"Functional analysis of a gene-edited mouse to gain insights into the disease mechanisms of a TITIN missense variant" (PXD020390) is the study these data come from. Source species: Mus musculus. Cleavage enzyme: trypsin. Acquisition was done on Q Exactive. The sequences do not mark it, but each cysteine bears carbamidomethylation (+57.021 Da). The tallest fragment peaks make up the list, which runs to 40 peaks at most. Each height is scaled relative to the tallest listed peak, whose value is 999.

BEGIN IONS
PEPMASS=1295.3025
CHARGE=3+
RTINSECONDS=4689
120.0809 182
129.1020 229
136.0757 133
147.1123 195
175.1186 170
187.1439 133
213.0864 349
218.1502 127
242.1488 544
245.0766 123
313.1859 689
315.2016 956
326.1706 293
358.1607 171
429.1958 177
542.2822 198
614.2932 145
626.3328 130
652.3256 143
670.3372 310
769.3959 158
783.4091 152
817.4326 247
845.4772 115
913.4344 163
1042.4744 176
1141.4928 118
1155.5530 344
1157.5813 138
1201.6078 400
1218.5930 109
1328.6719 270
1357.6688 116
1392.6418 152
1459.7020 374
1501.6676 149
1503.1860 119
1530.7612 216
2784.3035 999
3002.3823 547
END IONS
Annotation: 120.0809 -> immonium F | 129.1020 -> y1-H2O | 136.0757 -> immonium Y | 147.1123 -> y1 | 213.0864 -> int. PD | 218.1502 -> y2 | 242.1488 -> b2 | 245.0766 -> int. ED | 313.1859 -> b3 | 315.2016 -> y3 | 326.1706 -> int. PDI | 358.1607 -> int. IED | 429.1958 -> int. AIED | 652.3256 -> b6-H2O | 670.3372 -> b6 | 783.4091 -> b7 | 817.4326 -> y8 | 1328.6719 -> y12 | 1392.6418 -> y25^2 | 1459.7020 -> y13 | 1530.7612 -> y14 | 2784.3035 -> y25 | 3002.3823 -> y27
Call: LQAIEDLVSMPDIFMDTSYAIAMHFNLSTSQVPAK [good, 90%]
Elemental formula: C173H271N41O54S3 | Calculated monoisotopic mass: 3882.8882 Da | Bond coverage: 13 of 34 | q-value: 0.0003 | Organism: Mus musculus | Measured neutral mass: 3882.886 Da